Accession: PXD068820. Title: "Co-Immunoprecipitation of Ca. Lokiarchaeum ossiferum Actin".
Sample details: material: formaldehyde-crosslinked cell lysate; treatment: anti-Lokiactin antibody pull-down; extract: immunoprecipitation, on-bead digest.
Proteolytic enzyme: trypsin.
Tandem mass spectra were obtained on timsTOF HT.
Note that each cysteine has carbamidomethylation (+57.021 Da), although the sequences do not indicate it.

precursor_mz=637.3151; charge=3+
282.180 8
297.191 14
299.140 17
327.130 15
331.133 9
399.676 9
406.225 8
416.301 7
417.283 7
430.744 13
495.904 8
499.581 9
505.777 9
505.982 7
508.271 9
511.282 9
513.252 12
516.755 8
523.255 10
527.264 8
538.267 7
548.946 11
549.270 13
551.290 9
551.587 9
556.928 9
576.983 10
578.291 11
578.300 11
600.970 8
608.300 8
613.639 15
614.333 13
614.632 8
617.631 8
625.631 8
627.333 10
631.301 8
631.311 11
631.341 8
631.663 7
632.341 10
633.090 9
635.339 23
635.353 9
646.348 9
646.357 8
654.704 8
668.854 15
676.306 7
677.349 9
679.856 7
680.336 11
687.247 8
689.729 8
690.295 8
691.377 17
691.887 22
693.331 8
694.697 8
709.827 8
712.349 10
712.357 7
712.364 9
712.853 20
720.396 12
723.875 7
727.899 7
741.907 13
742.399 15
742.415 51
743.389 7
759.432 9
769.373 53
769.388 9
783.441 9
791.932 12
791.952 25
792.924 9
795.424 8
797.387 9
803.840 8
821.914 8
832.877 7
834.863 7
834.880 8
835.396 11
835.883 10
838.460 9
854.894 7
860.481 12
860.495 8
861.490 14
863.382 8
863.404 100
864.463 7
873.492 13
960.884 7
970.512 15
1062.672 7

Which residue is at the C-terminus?
Lysine (K).

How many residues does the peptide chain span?
Residues: 16.

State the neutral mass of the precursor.
Result 1908.923 Da; calc: (m/z − 1.00728) × 3.

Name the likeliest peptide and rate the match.
ALGMNCQFQTIDDRLK, near certain

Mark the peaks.
y3 416.301 | y7++ 430.744 | y13+++ 556.928 | prec-H2O+++ 631.311 | y10++ 632.341 | y5 646.348 | y11++ 712.357 | y6-NH3 742.415 | y6 759.432 | y12++ 769.373 | y13++ 834.880 | y14-NH3++ 854.894 | y7 860.481 | y14++ 863.404